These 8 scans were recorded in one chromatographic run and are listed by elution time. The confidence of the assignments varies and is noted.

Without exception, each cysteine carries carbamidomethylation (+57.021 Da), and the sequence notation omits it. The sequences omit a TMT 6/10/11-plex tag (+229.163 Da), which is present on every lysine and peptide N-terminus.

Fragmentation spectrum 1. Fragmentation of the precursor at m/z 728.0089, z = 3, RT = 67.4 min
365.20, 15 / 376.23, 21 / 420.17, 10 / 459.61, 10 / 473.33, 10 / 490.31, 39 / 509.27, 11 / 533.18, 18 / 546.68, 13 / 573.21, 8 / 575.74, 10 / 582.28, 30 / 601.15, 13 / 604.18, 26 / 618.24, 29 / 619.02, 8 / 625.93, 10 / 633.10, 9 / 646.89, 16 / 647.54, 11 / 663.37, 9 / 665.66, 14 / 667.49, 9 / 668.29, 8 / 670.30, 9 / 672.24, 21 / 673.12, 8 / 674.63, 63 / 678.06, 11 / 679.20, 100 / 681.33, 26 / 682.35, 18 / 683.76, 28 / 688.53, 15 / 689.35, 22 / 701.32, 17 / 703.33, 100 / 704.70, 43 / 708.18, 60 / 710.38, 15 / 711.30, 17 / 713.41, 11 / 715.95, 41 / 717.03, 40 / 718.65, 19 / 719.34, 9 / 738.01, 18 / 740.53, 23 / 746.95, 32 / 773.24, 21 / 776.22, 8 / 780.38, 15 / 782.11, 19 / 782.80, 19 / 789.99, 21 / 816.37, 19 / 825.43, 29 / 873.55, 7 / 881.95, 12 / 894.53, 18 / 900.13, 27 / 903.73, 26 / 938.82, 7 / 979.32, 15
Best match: HSNS[+79.9663]NSVDDTIVALNMR
How sure: about even
Runners-up: HS[+79.9663]NSNSVDDTIVALNMR [less likely]; HSNSNS[+79.9663]VDDTIVALNMR [less likely]
Observed mass: 2181.005 Da
Marked peaks (first sequence): y6 (703.33), b13^2 (825.43), b10^2 (683.76), y5 (604.18), b11^2 (740.53), b12^2 (789.99), b5-H3PO4^2 (376.23), y7 or b13-H2O^2 (816.37), y4 (533.18), b14^2 (881.95), y3 (420.17), b8^2 (575.74), y12^2 (667.49), b13-H3PO4^2 (776.22), b15^2 (938.82)

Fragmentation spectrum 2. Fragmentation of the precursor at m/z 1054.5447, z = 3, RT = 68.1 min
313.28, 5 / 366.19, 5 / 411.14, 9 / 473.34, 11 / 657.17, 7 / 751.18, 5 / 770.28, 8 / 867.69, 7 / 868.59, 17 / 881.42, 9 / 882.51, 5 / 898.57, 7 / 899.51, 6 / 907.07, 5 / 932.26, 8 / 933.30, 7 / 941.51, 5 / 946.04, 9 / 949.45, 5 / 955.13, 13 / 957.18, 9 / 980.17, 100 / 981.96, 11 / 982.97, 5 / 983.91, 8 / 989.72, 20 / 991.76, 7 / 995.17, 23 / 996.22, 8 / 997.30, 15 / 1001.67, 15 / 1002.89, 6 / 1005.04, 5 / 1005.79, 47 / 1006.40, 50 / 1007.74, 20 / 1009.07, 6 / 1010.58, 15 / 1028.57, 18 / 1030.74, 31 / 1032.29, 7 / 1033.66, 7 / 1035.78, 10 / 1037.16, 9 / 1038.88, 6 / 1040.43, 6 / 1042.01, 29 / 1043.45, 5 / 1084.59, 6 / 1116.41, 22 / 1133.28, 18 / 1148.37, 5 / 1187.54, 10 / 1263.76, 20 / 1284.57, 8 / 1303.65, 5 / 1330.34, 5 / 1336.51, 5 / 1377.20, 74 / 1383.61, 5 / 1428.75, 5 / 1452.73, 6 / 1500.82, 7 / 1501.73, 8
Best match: T[+79.9663]PEPVVPTAPEPHPTTSTDQPVTPK
How sure: about even
Runners-up: TPEPVVPT[+79.9663]APEPHPTTSTDQPVTPK [less likely]; TPEPVVPTAPEPHPTTS[+79.9663]TDQPVTPK [less likely]
Observed mass: 3160.612 Da
Marked peaks (first sequence): y17-H2O^2 (1007.74), y2 (473.34), b20-H2O^2 (1187.54), b15-H3PO4^2 or y6-NH3 (881.42), b1 (411.14), y5 (770.28), y10-H2O (1284.57), y12 M+1 (1501.73), y12 (1500.82), y6 (898.57), y12^2 (751.18)

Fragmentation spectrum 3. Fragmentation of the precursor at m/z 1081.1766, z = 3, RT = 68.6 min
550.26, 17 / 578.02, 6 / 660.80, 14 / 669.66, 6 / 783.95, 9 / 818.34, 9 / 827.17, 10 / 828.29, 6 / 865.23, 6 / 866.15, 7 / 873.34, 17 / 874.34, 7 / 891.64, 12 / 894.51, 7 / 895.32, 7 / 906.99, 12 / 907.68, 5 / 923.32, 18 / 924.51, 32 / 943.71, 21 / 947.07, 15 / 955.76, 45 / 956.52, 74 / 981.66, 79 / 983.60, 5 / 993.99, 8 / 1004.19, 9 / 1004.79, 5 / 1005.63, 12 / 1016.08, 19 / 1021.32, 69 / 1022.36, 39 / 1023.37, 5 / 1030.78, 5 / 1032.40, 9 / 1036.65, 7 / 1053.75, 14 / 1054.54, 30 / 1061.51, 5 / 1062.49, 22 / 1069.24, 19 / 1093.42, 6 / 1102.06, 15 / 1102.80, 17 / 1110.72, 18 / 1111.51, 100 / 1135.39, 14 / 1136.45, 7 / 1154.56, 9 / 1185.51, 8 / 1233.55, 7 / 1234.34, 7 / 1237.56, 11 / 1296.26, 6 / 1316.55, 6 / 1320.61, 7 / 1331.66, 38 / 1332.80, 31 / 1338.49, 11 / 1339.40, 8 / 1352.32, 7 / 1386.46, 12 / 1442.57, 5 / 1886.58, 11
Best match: HGGS[+79.9663]PQPLATTPLSQEPVNPPSEAS[+79.9663]PTR
How sure: more likely than not
Runners-up: HGGS[+79.9663]PQPLATTPLSQEPVNPPS[+79.9663]EASPTR [less likely]; HGGS[+79.9663]PQPLATTPLSQEPVNPPSEASPT[+79.9663]R [less likely]
Observed mass: 3240.508 Da
Marked peaks (first sequence): b19^2 (1111.51), y9 (1021.32), b17-H3PO4^2 or b16^2 (955.76), y9 M+1 (1022.36), y12 (1331.66), y8 (924.51), y12 M+1 (1332.80), b19-H3PO4^2 (1062.49), y17^2 (943.71), y9-H3PO4 (923.32), b20-H3PO4^2 (1110.72), b4-H3PO4 (550.26), b6 (873.34), b16-H2O^2 (947.07), b19-H2O^2 (1102.06), b18^2 (1053.75), y10 (1135.39), b15^2 (891.64), b16-H3PO4^2 (906.99), b25-H3PO4^2 (1386.46), b10-H2O (1237.56), b11-H2O (1338.49), y7 (827.17), b13^2 (783.95), b14-H2O^2 (818.34), b9 (1154.56), y22^2 (1185.51), y18^2 (993.99), b11-H2O M+1 (1339.40), y11 (1234.34), b6 M+1 (874.34), y12-H3PO4 (1233.55), y17-H3PO4^2 (894.51), y7 M+1 (828.29), b9^2 (578.02), y13-H2O (1442.57)

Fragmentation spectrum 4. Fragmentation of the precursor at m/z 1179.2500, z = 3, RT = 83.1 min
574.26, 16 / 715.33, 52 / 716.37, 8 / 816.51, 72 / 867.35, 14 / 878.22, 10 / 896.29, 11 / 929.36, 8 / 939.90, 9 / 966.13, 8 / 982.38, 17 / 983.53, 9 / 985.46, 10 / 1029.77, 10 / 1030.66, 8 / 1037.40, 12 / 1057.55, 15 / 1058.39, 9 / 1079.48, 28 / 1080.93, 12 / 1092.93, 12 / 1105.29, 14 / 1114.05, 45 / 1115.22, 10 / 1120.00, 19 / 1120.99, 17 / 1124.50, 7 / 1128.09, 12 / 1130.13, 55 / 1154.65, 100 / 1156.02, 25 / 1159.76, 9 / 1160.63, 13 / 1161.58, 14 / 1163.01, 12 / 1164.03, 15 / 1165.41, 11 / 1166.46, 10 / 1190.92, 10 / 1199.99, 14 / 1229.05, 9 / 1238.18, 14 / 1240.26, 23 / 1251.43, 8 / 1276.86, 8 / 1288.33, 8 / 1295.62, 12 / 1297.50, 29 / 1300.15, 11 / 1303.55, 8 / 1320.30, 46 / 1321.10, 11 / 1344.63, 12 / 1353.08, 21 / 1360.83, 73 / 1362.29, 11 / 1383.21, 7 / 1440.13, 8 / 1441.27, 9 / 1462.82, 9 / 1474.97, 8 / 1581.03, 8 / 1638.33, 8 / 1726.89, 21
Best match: ENTPPVVISADQM[+15.9949]VNEDS[+79.9663]QVQITPNQK
How sure: highly likely
Molecular formula: C141[13C]8H246N37[15N]2O55PS
Matched intensity: 35%
Cleavages seen: 10 of 26
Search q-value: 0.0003
Observed mass: 3534.728 Da
Marked peaks: b22^2 (1360.83), y5 (816.51), y4 (715.33), b8 (1079.48), b20^2 (1240.26), b14 (1726.89), b3 (574.26), y7 (1057.55), b6 (867.35), y16^2 (1092.93), b23-H3PO4^2 (1362.29), b16^2 (985.46), b19^2 or b20-H3PO4^2 (1190.92), y7 M+1 (1058.39), y19^2 (1229.05), b12-H2O (1462.82), y4 M+1 (716.37), y6 (929.36)

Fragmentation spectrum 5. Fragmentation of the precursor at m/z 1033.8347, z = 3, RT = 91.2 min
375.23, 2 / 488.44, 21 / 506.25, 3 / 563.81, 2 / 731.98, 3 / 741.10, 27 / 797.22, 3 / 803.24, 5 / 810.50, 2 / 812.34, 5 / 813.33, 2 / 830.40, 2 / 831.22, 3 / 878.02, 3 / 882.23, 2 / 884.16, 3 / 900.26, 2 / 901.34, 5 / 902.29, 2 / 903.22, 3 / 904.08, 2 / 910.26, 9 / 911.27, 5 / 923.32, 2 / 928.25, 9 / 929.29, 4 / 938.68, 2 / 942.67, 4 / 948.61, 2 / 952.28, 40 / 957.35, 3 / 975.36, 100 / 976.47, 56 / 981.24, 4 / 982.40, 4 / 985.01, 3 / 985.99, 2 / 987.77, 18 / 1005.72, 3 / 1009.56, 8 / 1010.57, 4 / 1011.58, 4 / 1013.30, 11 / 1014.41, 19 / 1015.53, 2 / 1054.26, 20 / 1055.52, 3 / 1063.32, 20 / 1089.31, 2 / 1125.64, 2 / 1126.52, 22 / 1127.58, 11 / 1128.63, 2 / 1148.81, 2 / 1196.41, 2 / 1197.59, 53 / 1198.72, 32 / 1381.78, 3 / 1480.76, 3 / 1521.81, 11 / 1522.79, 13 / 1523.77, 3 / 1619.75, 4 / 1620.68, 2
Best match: AGSNEDPILAPSGT[+79.9663]PPPTIPPDETFGGR
How sure: highly likely
Molecular formula: C130[13C]4H209N33[15N]O48P
Matched intensity: 77%
Cleavages seen: 8 of 27
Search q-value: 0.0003
Observed mass: 3098.482 Da
Marked peaks: y9 (975.36), y9 M+1 (976.47), b10 (1197.59), y18^2 (952.28), b10 M+1 (1198.72), y14^2 (741.10), b9 (1126.52), y9^2 (488.44), b19^2 (1063.32), b19-H2O^2 (1054.26), b19-H3PO4^2 (1014.41), y19^2 (987.77), b14-H3PO4 (1521.81), b9 M+1 (1127.58), b8 (1013.30), b6 (803.24), b14 (1619.75), b12 (1381.78), y15^2 (831.22), y14 (1480.76), y14-H2O^2 (731.98)

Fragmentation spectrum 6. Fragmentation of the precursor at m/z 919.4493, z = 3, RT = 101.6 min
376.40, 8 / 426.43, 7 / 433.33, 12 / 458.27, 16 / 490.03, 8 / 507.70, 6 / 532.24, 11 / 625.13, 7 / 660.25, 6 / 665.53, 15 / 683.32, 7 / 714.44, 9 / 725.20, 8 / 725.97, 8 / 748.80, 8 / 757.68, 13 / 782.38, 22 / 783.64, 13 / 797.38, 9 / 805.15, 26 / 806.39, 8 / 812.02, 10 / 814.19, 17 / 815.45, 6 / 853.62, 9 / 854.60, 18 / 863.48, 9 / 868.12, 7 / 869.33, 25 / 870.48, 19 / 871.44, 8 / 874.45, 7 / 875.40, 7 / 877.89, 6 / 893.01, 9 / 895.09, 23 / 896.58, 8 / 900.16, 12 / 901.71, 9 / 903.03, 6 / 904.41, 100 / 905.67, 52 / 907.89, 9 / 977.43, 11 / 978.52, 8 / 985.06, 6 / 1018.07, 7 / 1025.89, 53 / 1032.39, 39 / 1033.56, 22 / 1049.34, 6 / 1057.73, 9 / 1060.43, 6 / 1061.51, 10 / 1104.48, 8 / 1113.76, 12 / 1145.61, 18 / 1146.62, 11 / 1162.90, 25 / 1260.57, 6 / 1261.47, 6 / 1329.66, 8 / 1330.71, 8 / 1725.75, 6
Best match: EVPQVSYLDS[+79.9663]PSLQPFQVEER
How sure: more likely than not
Runners-up: EVPQVS[+79.9663]YLDSPSLQPFQVEER [less likely]; EVPQVSYLDSPS[+79.9663]LQPFQVEER [less likely]
Observed mass: 2755.326 Da
Marked peaks (first sequence): y7 (904.41), y8 (1032.39), b18^2 (1162.90), b6 (869.33), y8 M+1 (1033.56), b5 (782.38), b8 or y9 (1145.61), b13-H3PO4^2 or y14-H3PO4^2 (814.19), b2 (458.27), y11^2 or b10-H3PO4^2 (665.53), b12-H3PO4^2 or y13-H3PO4^2 (757.68), y3 (433.33), b18-H3PO4^2 (1113.76), y4 (532.24), b10^2 (714.44), b12-H2O^2 or y13-H2O^2 (797.38), y12^2 (748.80), b4 (683.32), b9 (1260.57), b14-H3PO4^2 (877.89), y5 (660.25), b9 M+1 (1261.47)

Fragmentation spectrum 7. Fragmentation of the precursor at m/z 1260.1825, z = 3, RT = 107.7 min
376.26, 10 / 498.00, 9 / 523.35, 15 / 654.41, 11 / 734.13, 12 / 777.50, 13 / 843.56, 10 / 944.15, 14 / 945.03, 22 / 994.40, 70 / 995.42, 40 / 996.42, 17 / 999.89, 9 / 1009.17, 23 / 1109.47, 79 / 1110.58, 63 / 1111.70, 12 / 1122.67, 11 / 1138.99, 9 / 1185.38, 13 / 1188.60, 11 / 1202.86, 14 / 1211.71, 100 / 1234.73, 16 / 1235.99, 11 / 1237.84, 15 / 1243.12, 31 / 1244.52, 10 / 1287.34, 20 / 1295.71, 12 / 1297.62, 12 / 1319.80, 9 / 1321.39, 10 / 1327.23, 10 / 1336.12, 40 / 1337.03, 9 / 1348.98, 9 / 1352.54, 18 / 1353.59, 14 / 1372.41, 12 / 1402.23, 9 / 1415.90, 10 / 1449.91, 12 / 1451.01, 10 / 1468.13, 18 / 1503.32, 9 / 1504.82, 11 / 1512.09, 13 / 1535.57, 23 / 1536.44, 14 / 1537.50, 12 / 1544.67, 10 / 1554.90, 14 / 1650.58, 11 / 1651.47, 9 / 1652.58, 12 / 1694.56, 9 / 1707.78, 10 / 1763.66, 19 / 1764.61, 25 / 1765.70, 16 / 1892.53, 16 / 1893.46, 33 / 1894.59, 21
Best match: WEGGDSNS[+79.9663]DDYDLESDMSNGWDPNEMFK
How sure: about even
Runners-up: WEGGDS[+79.9663]NSDDYDLESDMSNGWDPNEMFK [less likely]; WEGGDSNSDDY[+79.9663]DLESDMSNGWDPNEMFK [less likely]
Observed mass: 3777.526 Da
Marked peaks (first sequence): y7 (1109.47), y6 (994.40), y7 M+1 (1110.58), y6 M+1 (995.42), b13 M+1 (1764.61), b11 (1535.57), b13 (1763.66), y9 (1352.54), b14 (1892.53), y2 (523.35), y14^2 (944.15), y9 M+1 (1353.59), b11 M+1 (1536.44), y11^2 (777.50), y8 (1295.71), y10^2 (734.13), b10 (1372.41), b12 (1650.58), y17^2 (1122.67), y3 (654.41), y1 (376.26), y6^2 (498.00), y23^2 (1503.32), b12 M+1 (1651.47)

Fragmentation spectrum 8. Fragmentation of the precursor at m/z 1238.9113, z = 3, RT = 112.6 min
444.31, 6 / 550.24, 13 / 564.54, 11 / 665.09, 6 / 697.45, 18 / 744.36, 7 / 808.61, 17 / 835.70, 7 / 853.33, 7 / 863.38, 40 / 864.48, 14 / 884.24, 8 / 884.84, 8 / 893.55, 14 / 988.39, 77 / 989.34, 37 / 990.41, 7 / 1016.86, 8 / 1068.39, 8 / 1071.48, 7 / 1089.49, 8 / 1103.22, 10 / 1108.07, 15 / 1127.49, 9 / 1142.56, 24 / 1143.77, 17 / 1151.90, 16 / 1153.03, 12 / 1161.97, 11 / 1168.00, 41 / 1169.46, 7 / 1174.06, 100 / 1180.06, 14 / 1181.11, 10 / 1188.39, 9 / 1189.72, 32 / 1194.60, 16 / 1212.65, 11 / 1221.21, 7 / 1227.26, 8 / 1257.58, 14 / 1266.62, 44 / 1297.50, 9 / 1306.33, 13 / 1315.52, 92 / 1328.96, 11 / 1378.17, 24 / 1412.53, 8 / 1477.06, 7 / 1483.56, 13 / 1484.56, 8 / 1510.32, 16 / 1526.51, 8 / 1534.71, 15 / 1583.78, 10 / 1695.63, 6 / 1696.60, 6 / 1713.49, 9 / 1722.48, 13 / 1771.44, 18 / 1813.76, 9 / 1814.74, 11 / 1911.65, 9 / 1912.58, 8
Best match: LTPRPSPS[+79.9663]PMIESTPMSIAGDAT[+79.9663]PLLDEMDR
How sure: about even
Runners-up: LTPRPS[+79.9663]PSPMIESTPMSIAGDAT[+79.9663]PLLDEMDR [less likely]
Observed mass: 3713.712 Da
Marked peaks (first sequence): b23-H3PO4^2 (1315.52), y8 (988.39), b6-H2O (863.38), y8 M+1 (989.34), y10-H3PO4 (1142.56), b4 (697.45), b12^2 (808.61), b19^2 (1151.90), b27-H3PO4^2 (1534.71), y11-H3PO4 (1257.58), y13 (1483.56), y4 (550.24), b19-H3PO4^2 (1103.22), b8-H2O (1127.49), y17 (1911.65), b29^2 (1713.49), y17-H3PO4 (1813.76), y13 M+1 (1484.56), y12 (1412.53), b16^2 (1016.86), y17 M+1 (1912.58), y9-H3PO4 (1071.48), y9 (1169.46), b11^2 (744.36), b26-H3PO4^2 (1477.06), b14-H3PO4^2 (853.33), b2 (444.31), y5 (665.09)

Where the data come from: The sample derives from Homo sapiens. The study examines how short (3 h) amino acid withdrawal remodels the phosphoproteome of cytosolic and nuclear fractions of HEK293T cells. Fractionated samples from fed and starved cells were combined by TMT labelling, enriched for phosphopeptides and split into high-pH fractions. Nuclear/cytosolic fractionation; LysC/trypsin digestion, TMT labelling and pooling, Fe-NTA phosphopeptide enrichment, high-pH reversed-phase fractionation (6 fractions); nanoLC on Accucore150 C18, Orbitrap Fusion Lumos, SPS-MS3 TMT. Sample conditions: strain: HEK293T; material: cells; extract: phosphopeptide enrichment (Fe-NTA); fraction: 5. The digesting enzyme was trypsin. MS instrument: Orbitrap Fusion Lumos | fragmentation: CID. The fragment scans are low resolution (about ±0.5 m/z).